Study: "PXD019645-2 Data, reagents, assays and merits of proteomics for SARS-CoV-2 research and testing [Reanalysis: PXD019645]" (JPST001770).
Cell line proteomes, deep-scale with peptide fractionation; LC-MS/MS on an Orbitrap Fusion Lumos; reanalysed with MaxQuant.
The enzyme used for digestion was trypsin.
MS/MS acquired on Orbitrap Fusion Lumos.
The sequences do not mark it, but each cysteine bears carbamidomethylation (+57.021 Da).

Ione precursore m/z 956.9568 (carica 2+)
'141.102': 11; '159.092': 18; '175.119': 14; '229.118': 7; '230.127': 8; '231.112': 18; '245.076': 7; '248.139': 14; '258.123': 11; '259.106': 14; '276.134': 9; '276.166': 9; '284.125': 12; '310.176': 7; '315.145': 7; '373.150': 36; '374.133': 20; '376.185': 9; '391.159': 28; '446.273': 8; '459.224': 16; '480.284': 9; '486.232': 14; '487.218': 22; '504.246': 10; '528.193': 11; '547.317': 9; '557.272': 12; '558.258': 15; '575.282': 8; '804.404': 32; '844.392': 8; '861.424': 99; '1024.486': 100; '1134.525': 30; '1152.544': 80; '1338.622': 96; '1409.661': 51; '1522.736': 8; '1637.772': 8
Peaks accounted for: 159.092 is Imm-W, 175.119 is y1, 229.118 is int. DL, 248.139 is a2, 258.123 is b2-H2O, 259.106 is b2-NH3, 276.134 is b2, 276.166 is y2, 315.145 is int. WQ, 373.150 is b3-H2O, 374.133 is b3-NH3, 376.185 is int. FDL, 391.159 is b3, 446.273 is y4, 486.232 is b4-H2O, 487.218 is b4-NH3, 504.246 is b4, 547.317 is y5, 557.272 is b5-H2O, 558.258 is b5-NH3, 575.282 is b5, 804.404 is y7, 844.392 is y8-NH3, 861.424 is y8, 1024.486 is y9, 1134.525 is y10-H2O, 1152.544 is y10, 1338.622 is y11, 1409.661 is y12, 1522.736 is y13
Top candidate: QFDLAWQYGPCTGITR
Match confidence: near certain, 99%
Precursor mass error: +2.8 ppm | Bond coverage: 12 of 15 | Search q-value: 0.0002